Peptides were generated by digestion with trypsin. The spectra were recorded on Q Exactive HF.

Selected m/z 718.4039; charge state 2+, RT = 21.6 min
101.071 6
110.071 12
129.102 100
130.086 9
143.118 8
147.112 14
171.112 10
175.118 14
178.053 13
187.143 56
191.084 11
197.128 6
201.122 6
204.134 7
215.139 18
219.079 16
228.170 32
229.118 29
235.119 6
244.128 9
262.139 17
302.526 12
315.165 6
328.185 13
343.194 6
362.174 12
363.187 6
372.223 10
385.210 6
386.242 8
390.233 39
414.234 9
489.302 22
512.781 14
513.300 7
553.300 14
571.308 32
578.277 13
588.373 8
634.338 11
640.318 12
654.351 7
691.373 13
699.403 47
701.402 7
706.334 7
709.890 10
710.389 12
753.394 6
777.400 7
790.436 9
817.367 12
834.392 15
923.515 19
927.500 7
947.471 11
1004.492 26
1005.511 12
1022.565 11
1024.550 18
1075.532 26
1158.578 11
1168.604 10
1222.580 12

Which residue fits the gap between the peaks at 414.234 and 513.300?
Gap of 99.066 observed, consistent with residue mass 99.068 for valine (V).

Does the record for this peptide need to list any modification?
Nope.

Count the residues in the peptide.
Length: 15 residues.

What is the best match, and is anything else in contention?
KGEVVGLLGHNGAGK (0.99)

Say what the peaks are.
129.102 is y1-H2O | 390.233 is b8-NH3(2+) | 923.515 is y10 | 147.112 is y1 | 553.300 is b6-NH3 | 640.318 is y7 | 710.389 is prec-NH3(2+) M+1 | 110.071 is imm H | 1022.565 is y11 | 709.890 is prec-NH3(2+) | 414.234 is b4 | 130.086 is y1-NH3 | 386.242 is a4 | 513.300 is b5 | 654.351 is y14(2+) | 204.134 is y2 | 315.165 is b3 | 753.394 is y8
Likely also present: TIM[+15.9949]AGLQQTNSEK, 2+, precursor 718.85. Ions: 215.139 is b2 | 362.174 is b3 | 363.187 is y3 | 578.277 is y5 | 706.334 is y6 | 834.392 is y7 | 947.471 is y8 | 1004.492 is y9 | 1075.532 is y10